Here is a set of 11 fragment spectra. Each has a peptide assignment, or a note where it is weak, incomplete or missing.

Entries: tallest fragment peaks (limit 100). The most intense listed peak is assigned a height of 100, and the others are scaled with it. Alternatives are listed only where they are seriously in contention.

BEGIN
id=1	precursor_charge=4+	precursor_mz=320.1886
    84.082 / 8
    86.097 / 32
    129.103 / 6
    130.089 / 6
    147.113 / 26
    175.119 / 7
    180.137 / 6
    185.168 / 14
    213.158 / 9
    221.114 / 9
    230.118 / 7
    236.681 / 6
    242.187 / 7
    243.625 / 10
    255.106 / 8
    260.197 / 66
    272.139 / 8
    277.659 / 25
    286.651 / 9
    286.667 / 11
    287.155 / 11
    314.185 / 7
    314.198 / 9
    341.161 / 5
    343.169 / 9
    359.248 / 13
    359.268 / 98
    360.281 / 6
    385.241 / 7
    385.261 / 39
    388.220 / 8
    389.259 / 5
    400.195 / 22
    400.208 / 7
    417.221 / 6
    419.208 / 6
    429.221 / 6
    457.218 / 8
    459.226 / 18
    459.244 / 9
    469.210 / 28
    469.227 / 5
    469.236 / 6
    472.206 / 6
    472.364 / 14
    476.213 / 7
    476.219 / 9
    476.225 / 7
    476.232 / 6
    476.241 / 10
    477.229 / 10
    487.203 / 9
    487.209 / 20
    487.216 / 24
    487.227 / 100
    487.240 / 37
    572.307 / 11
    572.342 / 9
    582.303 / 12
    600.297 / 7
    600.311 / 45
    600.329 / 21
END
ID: no reliable match

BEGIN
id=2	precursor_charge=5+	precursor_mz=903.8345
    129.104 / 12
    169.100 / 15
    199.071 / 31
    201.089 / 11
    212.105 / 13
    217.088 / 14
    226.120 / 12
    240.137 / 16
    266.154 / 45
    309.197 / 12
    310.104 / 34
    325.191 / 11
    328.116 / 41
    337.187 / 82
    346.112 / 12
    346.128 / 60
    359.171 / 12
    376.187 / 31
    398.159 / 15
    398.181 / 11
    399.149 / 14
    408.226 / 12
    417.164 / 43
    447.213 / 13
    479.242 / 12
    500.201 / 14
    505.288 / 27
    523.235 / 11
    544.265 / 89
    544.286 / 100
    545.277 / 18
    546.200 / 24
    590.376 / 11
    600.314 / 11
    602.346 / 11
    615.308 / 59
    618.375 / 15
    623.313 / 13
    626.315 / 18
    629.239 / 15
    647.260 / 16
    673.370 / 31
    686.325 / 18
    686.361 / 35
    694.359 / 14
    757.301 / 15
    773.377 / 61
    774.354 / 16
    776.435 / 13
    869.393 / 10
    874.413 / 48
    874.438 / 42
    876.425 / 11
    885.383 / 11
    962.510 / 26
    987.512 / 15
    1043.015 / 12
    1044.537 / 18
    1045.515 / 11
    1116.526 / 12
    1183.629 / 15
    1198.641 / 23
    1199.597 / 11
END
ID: not identified

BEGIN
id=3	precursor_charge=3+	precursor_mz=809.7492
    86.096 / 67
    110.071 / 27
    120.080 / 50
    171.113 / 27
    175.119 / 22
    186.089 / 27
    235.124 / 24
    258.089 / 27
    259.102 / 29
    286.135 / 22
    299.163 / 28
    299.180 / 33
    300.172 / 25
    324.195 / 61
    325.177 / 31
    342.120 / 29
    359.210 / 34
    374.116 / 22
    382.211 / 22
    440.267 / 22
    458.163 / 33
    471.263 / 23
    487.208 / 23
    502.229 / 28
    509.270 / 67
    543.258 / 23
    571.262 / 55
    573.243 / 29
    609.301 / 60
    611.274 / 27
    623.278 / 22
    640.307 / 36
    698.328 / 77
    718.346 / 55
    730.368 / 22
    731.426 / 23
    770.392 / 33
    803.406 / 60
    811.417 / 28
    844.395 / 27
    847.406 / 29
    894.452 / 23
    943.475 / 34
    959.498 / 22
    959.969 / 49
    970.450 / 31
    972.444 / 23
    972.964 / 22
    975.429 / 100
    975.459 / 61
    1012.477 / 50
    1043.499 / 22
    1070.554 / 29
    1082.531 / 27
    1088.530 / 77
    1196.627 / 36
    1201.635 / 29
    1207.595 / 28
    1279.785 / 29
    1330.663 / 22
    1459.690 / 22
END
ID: no peptide assigned

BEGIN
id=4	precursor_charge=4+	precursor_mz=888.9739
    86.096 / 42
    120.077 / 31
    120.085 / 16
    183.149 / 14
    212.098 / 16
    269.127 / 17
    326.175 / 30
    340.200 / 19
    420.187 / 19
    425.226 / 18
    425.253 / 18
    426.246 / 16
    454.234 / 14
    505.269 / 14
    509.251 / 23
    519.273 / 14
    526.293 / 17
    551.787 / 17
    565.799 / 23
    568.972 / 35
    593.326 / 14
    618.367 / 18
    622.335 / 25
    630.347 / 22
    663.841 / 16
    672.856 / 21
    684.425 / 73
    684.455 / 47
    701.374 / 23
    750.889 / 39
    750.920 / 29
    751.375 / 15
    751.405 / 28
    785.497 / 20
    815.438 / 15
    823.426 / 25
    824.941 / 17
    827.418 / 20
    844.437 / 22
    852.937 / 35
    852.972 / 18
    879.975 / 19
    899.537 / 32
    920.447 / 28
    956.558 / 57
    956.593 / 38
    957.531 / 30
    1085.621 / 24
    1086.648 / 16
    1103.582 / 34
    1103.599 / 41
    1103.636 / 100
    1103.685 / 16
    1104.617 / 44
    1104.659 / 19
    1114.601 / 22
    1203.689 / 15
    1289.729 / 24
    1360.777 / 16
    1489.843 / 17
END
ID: no peptide assigned

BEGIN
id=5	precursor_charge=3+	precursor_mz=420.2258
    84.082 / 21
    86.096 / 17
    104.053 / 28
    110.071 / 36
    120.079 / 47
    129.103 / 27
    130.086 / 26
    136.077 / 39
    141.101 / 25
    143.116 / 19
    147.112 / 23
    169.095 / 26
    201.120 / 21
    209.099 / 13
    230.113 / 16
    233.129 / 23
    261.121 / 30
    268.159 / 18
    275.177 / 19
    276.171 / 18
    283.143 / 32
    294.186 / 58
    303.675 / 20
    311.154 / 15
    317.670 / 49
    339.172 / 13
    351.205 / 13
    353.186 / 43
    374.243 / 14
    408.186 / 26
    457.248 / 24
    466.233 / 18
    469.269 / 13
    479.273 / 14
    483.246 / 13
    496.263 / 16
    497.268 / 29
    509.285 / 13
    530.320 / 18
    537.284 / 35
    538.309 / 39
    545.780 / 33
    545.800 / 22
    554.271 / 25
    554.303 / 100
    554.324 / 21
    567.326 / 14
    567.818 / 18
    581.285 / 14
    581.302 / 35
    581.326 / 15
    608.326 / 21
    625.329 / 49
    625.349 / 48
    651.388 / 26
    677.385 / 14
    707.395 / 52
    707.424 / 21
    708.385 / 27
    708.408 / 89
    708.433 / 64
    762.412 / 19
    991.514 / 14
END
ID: KGFSMPGFLFK
Estimated confidence: leaning
Identified fragments: [(84.082, "imm K-NH3"), (86.096, "imm L/I"), (104.053, "imm M"), (120.079, "imm F"), (129.103, "y1-H2O"), (130.086, "y1-NH3"), (147.112, "y1"), (169.095, "b2-NH3"), (276.171, "y2-H2O"), (294.186, "y2"), (483.246, "b9++"), (537.284, "y9++"), (554.324, "y4"), (708.408, "y6")]

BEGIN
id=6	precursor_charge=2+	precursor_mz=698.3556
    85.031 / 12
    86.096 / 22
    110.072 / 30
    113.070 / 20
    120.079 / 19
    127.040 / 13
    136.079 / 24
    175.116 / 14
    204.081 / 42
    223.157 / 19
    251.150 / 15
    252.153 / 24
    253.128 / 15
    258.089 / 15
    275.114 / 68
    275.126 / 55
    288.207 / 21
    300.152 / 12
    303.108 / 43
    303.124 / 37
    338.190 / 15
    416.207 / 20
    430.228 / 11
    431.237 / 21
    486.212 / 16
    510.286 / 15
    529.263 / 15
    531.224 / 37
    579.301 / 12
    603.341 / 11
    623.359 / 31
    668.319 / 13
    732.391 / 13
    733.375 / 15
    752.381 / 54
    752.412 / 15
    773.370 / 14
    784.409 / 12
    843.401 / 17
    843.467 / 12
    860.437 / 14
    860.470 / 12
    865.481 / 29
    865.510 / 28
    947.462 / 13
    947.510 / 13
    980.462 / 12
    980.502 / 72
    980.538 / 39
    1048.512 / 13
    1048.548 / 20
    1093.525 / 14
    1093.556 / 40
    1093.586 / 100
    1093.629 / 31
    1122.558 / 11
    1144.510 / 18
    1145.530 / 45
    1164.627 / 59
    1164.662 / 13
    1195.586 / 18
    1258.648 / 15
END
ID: LSFTSQELSDLR
Estimated confidence: fairly confident
Identified fragments: [(86.096, "imm L/I"), (120.079, "imm F"), (175.116, "y1"), (288.207, "y2"), (431.237, "b4-H2O"), (603.341, "y5"), (732.391, "y6"), (843.401, "y7-NH3"), (860.437, "y7"), (947.462, "y8"), (1048.512, "y9"), (1195.586, "y10")]

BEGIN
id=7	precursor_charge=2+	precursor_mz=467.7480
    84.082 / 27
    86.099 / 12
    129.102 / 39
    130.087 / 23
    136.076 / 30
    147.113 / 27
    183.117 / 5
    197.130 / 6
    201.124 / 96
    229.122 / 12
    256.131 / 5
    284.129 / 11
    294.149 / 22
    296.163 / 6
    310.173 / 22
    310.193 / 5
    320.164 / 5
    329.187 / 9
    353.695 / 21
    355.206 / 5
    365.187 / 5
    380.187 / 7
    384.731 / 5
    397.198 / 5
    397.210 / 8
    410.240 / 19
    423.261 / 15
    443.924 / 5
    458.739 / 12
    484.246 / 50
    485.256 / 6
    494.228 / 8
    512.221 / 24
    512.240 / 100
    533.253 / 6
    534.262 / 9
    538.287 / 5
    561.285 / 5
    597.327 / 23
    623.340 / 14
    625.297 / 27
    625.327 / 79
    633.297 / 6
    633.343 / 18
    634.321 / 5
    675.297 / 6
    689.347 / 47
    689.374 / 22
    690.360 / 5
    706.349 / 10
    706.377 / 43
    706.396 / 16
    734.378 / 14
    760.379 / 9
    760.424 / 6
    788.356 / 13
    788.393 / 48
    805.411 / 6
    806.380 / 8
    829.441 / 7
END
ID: not identified

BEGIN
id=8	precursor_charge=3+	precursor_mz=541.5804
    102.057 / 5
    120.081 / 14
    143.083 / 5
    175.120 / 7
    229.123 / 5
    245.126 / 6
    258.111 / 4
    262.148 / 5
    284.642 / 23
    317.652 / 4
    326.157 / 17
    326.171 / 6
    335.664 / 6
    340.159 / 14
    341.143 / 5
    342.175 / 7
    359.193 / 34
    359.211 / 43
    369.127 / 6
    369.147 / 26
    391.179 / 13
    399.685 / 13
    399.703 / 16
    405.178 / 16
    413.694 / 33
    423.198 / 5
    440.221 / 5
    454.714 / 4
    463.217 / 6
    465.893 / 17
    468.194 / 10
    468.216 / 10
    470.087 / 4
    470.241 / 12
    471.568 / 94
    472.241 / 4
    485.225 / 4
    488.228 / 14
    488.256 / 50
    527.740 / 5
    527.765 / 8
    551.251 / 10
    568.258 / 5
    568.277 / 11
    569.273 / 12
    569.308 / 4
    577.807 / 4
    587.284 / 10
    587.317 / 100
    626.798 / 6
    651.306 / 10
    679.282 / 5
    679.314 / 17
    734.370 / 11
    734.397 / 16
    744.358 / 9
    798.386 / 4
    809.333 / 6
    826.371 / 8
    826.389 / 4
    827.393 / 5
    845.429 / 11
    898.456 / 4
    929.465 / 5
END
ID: unidentified

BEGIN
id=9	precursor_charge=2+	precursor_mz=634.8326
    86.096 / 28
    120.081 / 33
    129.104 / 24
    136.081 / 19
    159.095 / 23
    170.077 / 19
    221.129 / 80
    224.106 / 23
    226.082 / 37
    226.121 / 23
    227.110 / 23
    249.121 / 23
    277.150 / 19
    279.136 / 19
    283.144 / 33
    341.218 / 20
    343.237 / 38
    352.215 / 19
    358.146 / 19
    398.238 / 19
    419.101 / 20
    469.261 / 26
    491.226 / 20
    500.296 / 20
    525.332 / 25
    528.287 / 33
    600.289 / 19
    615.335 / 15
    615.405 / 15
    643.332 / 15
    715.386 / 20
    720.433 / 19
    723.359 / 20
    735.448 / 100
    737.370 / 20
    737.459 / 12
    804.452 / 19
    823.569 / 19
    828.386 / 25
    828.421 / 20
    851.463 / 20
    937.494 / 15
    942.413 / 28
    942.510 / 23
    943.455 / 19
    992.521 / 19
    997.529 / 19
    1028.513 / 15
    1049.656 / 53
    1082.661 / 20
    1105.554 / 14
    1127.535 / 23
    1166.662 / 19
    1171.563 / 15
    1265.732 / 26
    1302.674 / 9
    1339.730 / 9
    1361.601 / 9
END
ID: not identified

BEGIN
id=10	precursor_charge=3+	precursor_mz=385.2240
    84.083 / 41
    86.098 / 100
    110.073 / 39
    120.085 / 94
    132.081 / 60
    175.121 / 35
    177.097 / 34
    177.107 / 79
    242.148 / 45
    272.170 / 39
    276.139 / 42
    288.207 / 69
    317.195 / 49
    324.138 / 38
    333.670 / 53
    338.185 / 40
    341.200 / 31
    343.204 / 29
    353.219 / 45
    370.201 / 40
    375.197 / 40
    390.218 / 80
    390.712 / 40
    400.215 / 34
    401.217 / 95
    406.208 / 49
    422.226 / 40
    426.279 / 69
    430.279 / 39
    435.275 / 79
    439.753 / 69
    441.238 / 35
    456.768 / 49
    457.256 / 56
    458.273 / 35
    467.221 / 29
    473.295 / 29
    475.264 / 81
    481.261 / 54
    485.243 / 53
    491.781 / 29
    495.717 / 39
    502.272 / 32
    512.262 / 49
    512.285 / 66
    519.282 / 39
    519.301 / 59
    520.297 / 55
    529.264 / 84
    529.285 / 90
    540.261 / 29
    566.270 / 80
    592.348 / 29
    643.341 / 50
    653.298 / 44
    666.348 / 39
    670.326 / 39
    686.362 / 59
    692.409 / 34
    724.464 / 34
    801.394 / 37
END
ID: no reliable match

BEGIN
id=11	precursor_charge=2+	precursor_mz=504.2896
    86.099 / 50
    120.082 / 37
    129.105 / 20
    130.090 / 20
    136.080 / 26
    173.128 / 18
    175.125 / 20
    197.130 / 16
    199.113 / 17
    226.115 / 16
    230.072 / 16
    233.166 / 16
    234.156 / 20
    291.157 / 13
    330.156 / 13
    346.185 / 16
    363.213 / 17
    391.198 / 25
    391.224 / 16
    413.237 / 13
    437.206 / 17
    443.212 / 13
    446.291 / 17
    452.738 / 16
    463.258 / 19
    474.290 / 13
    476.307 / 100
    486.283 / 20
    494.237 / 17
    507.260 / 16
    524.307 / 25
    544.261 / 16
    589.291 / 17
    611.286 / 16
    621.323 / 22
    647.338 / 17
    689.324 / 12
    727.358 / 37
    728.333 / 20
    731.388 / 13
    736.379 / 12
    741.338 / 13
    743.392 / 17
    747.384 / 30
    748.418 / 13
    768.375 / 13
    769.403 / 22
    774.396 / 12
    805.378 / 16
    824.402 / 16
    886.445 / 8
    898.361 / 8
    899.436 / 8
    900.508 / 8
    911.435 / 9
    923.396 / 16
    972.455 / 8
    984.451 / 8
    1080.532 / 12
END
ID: no reliable match

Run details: The specimen is from Homo sapiens. The protease here was trypsin. The experiment used TripleTOF 5600 as its mass spectrometer.